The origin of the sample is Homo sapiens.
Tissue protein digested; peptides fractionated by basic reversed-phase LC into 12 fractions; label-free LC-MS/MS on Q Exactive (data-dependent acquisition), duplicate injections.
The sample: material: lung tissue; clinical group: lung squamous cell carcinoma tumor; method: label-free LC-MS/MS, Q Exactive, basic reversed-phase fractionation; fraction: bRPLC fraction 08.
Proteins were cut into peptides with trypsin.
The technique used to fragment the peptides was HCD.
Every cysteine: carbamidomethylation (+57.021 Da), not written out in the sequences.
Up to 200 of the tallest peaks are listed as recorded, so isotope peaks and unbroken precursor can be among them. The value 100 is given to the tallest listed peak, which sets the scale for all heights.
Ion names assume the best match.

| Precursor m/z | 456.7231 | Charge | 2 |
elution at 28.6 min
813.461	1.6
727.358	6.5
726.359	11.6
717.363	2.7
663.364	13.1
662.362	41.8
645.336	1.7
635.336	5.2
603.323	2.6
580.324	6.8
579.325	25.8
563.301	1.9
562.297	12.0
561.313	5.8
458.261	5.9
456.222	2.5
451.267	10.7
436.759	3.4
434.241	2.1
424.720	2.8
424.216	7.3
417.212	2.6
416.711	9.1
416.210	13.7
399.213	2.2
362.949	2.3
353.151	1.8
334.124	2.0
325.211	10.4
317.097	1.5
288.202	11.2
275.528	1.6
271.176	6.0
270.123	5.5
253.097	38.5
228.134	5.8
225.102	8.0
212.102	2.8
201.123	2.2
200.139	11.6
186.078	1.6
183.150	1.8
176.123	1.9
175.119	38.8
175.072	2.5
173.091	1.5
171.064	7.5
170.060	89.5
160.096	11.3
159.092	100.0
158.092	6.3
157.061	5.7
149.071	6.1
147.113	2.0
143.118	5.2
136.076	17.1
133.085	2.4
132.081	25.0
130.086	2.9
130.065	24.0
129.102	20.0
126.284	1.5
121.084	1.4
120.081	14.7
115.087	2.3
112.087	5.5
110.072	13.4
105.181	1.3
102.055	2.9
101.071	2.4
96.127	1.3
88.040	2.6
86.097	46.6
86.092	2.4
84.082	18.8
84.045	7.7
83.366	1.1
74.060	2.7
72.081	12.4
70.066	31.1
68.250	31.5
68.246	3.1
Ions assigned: 84.045 immonium Q-17 | 86.097 immonium L/I | 101.071 immonium Q | 112.087 immonium R-17 | 136.076 immonium Y | 158.092 y1-17 | 159.092 immonium W | 160.096 immonium W M+1 | 175.119 y1 | 176.123 y1 M+1 | 270.123 b2-64 | 271.176 y2-17 | 288.202 y2 | 334.124 b2 | 434.241 y3-17 | 451.267 y3 | 561.313 y4-18 | 562.297 y4-17 | 563.301 y4-17 M+1 | 579.325 y4 | 580.324 y4 M+1 | 662.362 y5-64 | 663.364 y5-64 M+1 | 726.359 y5 | 727.358 y5 M+1
First choice: WM[Oxidation]QYLR
Estimated probability: 0.99
Lower-ranked matches: none
Chemical formula: C42H61N11O10S
Theoretical neutral mass: 911.4324 Da
Mass error: -0.8 ppm
Share of listed intensity explained: 45%
Cleavages seen: 5 of 5
Source protein: Somatomedin-B and thrombospondin type-1 domain-containing protein (SBSPON, Q8IVN8)
Protein's organism: Homo sapiens
Observed mass: 911.432 Da
Residues whose order the peaks leave open: none